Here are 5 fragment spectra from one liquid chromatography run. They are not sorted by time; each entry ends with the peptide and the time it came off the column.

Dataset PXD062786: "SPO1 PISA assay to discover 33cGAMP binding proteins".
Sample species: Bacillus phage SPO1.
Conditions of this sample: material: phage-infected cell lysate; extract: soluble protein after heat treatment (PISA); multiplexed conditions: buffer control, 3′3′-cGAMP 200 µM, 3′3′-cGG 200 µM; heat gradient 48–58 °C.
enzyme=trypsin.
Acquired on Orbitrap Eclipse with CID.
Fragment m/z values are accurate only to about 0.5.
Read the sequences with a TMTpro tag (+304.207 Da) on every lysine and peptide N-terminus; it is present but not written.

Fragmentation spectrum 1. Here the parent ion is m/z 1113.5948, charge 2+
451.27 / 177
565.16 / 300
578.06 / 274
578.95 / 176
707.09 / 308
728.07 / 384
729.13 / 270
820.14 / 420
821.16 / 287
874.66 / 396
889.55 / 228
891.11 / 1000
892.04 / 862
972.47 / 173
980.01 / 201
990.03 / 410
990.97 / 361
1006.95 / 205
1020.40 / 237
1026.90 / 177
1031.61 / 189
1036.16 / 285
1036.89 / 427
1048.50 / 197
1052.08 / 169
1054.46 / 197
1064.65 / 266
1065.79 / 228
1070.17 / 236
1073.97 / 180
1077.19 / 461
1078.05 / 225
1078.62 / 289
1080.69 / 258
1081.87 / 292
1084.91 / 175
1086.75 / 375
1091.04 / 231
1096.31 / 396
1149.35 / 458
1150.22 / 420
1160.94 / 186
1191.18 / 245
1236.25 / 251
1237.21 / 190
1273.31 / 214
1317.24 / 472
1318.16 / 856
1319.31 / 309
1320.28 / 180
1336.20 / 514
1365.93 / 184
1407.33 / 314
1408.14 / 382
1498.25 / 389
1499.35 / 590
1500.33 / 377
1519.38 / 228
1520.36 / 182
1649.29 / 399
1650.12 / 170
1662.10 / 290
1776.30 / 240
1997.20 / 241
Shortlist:
1. TGDELSELSVYYNK (0.99)
Assigned peaks:
451.27 y1
565.16 y2
728.07 y3
891.11 y4
1077.19 y6
1519.38 y10
578.06 b3
707.09 b4
820.14 b5
1036.16 b7
1149.35 b8
1236.25 b9
821.16 b5 M+1
1078.05 y6 M+1
1150.22 b8 M+1
1237.21 b9 M+1
1520.36 y10 M+1
RT (min): 146.2

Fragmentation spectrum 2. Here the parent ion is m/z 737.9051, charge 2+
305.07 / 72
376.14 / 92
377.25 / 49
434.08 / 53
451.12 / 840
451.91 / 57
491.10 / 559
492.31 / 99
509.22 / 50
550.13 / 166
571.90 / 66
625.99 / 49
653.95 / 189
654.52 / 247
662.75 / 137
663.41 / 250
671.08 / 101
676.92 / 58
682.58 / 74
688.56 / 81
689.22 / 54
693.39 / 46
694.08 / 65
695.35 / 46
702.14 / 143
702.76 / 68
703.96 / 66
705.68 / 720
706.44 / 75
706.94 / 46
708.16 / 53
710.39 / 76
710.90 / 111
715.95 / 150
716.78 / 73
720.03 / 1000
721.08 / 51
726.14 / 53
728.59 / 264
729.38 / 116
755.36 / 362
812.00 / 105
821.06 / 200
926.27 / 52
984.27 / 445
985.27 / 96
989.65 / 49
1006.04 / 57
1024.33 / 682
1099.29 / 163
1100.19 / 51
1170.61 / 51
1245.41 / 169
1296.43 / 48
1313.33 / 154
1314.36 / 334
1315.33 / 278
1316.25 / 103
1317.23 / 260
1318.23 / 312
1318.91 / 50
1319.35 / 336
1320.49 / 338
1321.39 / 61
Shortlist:
1. ADYTGPDK (0.99)
Assigned peaks:
451.12 y1
663.41 y3
720.03 y4
821.06 y5
984.27 y6
1099.29 y7
550.13 y7^2
376.14 b1
491.10 b2
653.95 b3
755.36 b4
812.00 b5
1024.33 b7
434.08 y1-17
702.14 y4-18
728.59 p-18^2
721.08 y4 M+1
985.27 y6 M+1
1100.19 y7 M+1
RT (min): 52.2

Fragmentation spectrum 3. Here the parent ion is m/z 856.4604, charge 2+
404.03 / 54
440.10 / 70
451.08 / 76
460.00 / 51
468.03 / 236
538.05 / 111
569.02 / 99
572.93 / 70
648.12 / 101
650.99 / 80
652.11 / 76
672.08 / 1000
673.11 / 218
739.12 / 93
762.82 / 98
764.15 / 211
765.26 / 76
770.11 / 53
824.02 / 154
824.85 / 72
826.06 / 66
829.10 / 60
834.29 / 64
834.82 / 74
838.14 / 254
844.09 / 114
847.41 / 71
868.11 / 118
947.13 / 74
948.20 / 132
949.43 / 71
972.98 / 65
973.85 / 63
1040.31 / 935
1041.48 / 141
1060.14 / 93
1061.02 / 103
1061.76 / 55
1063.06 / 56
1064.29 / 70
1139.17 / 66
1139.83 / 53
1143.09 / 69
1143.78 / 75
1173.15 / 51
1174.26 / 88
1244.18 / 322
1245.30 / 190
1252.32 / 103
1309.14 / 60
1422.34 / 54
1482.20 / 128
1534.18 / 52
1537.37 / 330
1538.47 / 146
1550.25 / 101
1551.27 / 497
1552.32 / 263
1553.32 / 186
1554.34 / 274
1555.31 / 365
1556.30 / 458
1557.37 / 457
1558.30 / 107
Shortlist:
1. YTGLEGDVLGIDR (0.99)
Assigned peaks:
460.00 y4
572.93 y5
672.08 y6
844.09 y8
1244.18 y12
468.03 b1
569.02 b2
739.12 b4
868.11 b5
1040.31 b7
1139.17 b8
1252.32 b9
1422.34 b11
1537.37 b12
770.11 y7-17
440.10 a1
673.11 y6 M+1
1041.48 b7 M+1
1245.30 y12 M+1
1538.47 b12 M+1
RT (min): 139.3

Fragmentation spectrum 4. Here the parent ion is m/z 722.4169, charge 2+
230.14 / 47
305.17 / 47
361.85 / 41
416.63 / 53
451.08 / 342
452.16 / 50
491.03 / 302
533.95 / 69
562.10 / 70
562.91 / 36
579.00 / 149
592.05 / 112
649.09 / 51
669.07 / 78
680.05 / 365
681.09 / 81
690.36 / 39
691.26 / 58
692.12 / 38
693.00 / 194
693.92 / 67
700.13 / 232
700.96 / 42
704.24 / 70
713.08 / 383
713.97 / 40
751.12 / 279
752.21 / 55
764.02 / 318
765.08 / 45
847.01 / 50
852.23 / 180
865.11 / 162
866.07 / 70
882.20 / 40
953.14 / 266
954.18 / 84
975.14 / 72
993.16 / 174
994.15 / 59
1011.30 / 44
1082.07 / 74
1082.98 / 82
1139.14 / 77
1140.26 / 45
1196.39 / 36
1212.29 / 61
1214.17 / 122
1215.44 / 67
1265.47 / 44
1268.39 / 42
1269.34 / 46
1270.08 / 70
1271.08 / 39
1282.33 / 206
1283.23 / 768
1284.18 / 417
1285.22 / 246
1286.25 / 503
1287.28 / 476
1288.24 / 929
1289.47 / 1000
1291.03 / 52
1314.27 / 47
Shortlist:
1. GETTATQK (0.99)
Assigned peaks:
451.08 y1
579.00 y2
680.05 y3
751.12 y4
852.23 y5
953.14 y6
361.85 b1
491.03 b2
592.05 b3
693.00 b4
764.02 b5
865.11 b6
993.16 b7
562.10 y2-17
847.01 b6-18
975.14 b7-18
713.08 p-18^2
452.16 y1 M+1
681.09 y3 M+1
693.92 b4 M+1
752.21 y4 M+1
765.08 b5 M+1
866.07 b6 M+1
954.18 y6 M+1
994.15 b7 M+1
RT (min): 23.7

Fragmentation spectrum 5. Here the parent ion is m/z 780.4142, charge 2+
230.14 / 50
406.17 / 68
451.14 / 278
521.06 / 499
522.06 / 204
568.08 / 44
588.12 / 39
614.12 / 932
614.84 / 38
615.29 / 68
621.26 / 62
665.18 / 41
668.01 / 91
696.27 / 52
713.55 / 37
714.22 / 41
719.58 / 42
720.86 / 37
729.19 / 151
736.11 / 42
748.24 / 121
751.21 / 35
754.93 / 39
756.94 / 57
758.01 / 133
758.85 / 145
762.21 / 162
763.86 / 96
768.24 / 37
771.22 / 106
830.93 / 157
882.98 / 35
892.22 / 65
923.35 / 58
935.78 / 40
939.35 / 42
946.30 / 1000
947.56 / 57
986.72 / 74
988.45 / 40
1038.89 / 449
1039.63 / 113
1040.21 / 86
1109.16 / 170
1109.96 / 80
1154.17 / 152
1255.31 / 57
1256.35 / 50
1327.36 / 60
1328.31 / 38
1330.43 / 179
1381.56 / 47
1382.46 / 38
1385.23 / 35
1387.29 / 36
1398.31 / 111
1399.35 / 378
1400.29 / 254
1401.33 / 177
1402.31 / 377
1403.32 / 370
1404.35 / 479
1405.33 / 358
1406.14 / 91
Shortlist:
1. TDFYDYK (0.99)
Assigned peaks:
451.14 y1
614.12 y2
729.19 y3
892.22 y4
1039.63 y5
1154.17 y6
406.17 b1
521.06 b2
668.01 b3
946.30 b5
1109.16 b6
771.22 p-18^2
522.06 b2 M+1
RT (min): 101.8